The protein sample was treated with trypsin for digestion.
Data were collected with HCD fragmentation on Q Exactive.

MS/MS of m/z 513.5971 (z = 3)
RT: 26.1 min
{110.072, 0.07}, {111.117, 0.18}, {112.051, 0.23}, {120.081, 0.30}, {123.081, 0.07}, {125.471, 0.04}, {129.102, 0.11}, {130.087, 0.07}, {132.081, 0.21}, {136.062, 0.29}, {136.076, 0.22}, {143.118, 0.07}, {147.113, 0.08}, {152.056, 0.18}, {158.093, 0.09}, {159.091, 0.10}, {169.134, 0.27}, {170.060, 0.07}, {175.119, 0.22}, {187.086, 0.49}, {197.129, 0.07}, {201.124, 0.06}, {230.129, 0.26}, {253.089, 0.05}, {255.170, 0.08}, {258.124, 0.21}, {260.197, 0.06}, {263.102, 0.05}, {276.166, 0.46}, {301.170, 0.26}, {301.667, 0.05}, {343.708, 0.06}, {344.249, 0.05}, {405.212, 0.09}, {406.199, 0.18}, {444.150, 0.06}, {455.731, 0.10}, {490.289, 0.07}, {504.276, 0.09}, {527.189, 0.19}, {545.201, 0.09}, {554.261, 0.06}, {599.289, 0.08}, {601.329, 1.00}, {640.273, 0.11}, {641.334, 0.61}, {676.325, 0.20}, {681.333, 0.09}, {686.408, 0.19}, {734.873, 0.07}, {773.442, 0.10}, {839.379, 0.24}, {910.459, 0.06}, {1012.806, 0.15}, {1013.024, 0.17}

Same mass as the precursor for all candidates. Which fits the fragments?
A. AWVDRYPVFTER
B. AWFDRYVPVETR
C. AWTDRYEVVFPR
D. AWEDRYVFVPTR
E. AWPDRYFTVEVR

AWFDRYVPVETR, option B.

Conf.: 99%
Labelled peaks:
imm F: 120.081
imm Y: 136.076
y1-NH3+: 158.093
imm W: 159.091
VP-CO internal: 169.134
y1+: 175.119
VP internal: 197.129
a2+: 230.129
b2+: 258.124
FD internal: 263.102
y2+: 276.166
y5++: 301.170
y3+: 405.212
y4+: 504.276
y5+: 601.329
y10++: 641.334
b5+: 676.325
b6+: 839.379